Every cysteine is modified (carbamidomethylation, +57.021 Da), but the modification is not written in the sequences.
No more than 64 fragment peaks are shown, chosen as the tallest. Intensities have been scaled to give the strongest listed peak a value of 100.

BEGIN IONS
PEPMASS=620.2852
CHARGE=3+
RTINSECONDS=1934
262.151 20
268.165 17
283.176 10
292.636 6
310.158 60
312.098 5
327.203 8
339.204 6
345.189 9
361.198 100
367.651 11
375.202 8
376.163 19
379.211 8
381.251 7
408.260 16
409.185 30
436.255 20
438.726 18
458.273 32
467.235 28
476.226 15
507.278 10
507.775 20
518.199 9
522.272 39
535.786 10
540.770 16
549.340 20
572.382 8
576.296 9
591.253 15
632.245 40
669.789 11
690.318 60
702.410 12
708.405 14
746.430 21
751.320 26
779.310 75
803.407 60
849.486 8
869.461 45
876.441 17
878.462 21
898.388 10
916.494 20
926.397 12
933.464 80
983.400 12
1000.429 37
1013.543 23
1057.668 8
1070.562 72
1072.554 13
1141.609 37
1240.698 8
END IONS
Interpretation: MRDDNFFGK[+226.0776]LM[+15.9949]SR (90%)
Mods: biotinylation on K9 and oxidation on M11; Theoretical neutral mass: 1857.8324 Da; Error: +0.7 ppm; Bond coverage: 8 of 12; Residues the ladder does not order: M1-D4, S12-R13
Marked peaks: y2+ = 262.151 | y3-CH4SO+ = 345.189 | y3+ = 409.185 | y5++ = 438.726 | y4-CH4SO+ = 458.273 | y6++ = 467.235 | b4+ = 518.199 | y4+ = 522.272 | y7++ = 540.770 | b5+ = 632.245 | a6+ = 751.320 | b6+ = 779.310 | y6-CH4SO+ = 869.461 | y5+ = 876.441 | y6+ = 933.464 | b8+ = 983.400

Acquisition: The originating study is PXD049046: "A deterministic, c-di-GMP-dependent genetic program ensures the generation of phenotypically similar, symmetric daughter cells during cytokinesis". The material is from Myxococcus xanthus. Conditions of this sample: material: cells; treatment: biotin 100 µM and cephalexin 35 µg/ml; time: 4 h; medium: 1% CTT liquid medium; extract: streptavidin enrichment of biotinylated proteins, on-bead tryptic digest. The digest was prepared with trypsin. Which instrument and fragmentation? Orbitrap Exploris 480 and HCD.